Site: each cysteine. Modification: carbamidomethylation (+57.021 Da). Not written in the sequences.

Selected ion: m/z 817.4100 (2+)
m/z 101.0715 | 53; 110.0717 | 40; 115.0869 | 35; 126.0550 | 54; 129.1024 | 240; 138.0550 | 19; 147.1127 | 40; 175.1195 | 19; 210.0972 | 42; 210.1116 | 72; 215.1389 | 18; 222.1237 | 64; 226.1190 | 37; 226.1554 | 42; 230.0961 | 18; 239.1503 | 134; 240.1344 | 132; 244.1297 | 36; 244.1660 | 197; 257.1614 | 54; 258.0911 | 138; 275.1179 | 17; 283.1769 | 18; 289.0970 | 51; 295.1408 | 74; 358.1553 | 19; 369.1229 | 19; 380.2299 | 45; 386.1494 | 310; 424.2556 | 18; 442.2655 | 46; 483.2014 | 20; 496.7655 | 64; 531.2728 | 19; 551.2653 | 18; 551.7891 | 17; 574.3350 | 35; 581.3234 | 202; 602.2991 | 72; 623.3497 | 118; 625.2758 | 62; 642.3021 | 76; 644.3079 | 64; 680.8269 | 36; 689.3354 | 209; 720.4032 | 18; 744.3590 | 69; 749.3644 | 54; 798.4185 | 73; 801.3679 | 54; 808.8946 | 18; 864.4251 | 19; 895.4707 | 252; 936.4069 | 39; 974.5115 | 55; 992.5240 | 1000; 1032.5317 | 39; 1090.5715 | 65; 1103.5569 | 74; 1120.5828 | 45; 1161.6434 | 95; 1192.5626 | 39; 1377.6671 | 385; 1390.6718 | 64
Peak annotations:
m/z 147.1127: y1 +K
m/z 244.1660: y2 +P
m/z 442.2655: y4 +PT
m/z 602.2991: y5 +C
m/z 798.4185: y7 +PV
m/z 895.4707: y8 +P
m/z 992.5240: y9 +P
m/z 496.7655: y9 2+
m/z 1120.5828: y10 +Q
m/z 1377.6671: y12 +PC
m/z 689.3354: y12 2+
m/z 257.1614: b2 +KQ
m/z 642.3021: b5 +PCQ
m/z 1032.5317: b9
m/z 1192.5626: b10 +C
m/z 1390.6718: b12 +PT
m/z 744.3590: b13 2+ +P
m/z 129.1024: y1-H2O
m/z 226.1554: y2-H2O
m/z 424.2556: y4-H2O
m/z 974.5115: y9-H2O
m/z 1103.5569: y10-NH3
m/z 551.7891: y10-H2O 2+
m/z 680.8269: y12-NH3 2+
m/z 239.1503: b2-H2O
m/z 240.1344: b2-NH3
m/z 625.2758: b5-NH3
m/z 808.8946: precursor-NH3 2+
m/z 226.1190: internal QP
m/z 230.0961: internal PC-CO
m/z 258.0911: internal PC
m/z 289.0970: internal CQ
m/z 386.1494: internal QPC
m/z 483.2014: internal PCQP
m/z 551.2653: internal PPPVC
m/z 101.0715: imm(Q)
Candidate sequences:
* KQPCQPPPVCPTPK (confidence 90%)
Modified residues: only the fixed ones
Formula: C71H116N20O20S2
Cleavages seen: 9 of 13
Precursor neutral mass: 1632.805 Da

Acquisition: The analysed material came from Homo sapiens. The sample: material: stimulated saliva; extract: LysC and trypsin digest; method: nano-LC C18 reversed phase, Q Exactive HF, top12 DDA HCD. Note that fragmentation was by HCD.